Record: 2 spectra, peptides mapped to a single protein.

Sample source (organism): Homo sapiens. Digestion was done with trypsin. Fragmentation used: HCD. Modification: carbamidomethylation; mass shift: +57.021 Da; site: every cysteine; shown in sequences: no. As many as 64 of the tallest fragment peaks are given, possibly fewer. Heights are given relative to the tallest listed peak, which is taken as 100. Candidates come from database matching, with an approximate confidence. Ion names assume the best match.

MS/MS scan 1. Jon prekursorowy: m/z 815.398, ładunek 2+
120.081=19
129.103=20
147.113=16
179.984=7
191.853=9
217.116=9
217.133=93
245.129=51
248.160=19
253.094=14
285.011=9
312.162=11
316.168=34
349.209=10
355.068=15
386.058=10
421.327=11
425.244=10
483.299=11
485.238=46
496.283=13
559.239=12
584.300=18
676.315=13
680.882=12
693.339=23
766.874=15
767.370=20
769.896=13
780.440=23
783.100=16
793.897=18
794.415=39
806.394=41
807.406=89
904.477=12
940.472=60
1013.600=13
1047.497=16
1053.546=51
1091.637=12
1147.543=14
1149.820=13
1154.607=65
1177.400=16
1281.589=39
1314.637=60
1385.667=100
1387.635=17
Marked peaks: {"y1+ +K": 147.113, "y2+ +T": 248.160, "y3+ +T": 349.209, "y4+ +F": 496.283, "y7+ +GRA": 780.440, "y8+ +C": 940.472, "y9+ +I": 1053.546, "y10+ +T": 1154.607, "y11+ +C": 1314.637, "y12+ +A": 1385.667, "y12++": 693.339, "y13++ +F": 766.874, "b2+ +PF": 245.129, "b3+ +A": 316.168, "b11+": 1281.589, "y1-H2O+": 129.103, "b5-H2O+": 559.239, "a2+": 217.133, "precursor-H2O++": 806.394, "imm(F)": 120.081, "y13++ isotope": 767.370}
ID: PFACTICGRAFTTK (confident, 99%)

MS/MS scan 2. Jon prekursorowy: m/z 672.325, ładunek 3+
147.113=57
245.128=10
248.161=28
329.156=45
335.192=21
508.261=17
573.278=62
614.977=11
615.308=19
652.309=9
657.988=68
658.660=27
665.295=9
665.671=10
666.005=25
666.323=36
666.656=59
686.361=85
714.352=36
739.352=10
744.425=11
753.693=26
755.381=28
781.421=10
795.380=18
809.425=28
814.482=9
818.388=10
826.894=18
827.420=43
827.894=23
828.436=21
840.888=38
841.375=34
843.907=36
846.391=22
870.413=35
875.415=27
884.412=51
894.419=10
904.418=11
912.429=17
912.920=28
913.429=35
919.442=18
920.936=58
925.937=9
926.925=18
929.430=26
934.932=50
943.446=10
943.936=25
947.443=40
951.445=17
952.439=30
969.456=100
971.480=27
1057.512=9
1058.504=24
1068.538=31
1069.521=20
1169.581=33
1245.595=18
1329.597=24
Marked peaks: {"y1+ +K": 147.113, "y2+ +T": 248.161, "y3+ +S": 335.192, "y7+": 809.425, "y8+ +C": 969.456, "y10+ +TV": 1169.581, "y11+ +C": 1329.597, "y13++ +FI": 795.380, "y14++ +P": 843.907, "y15+++ +R": 614.977, "b2+ +[+43.0058]-ER": 329.156, "b4+ +PF": 573.278, "b5+ +I": 686.361, "b6+ +C": 846.391, "b7+ +T": 947.443, "b13++": 840.888, "b14++ +S": 884.412, "b15++ +T": 934.932, "y8-H2O+": 951.445, "b7-H2O+": 929.430, "a7+": 919.442, "precursor-H2O+++": 666.323, "PF internal": 245.128, "y15+++ isotope": 615.308, "precursor-H2O+++ isotope": 666.656}
ID: [+43.0058]-ERPFICTVCNRGFSTK (confident, 99%)

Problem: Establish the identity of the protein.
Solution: Sal-like protein 1 (SALL1, Q9NSC2).

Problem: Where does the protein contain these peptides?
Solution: ERPFICTVCNRGFSTK (1026-1041), PFACTICGRAFTTK (1161-1174).

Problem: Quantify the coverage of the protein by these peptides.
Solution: Coverage: 30 of 1324 residues, 2%.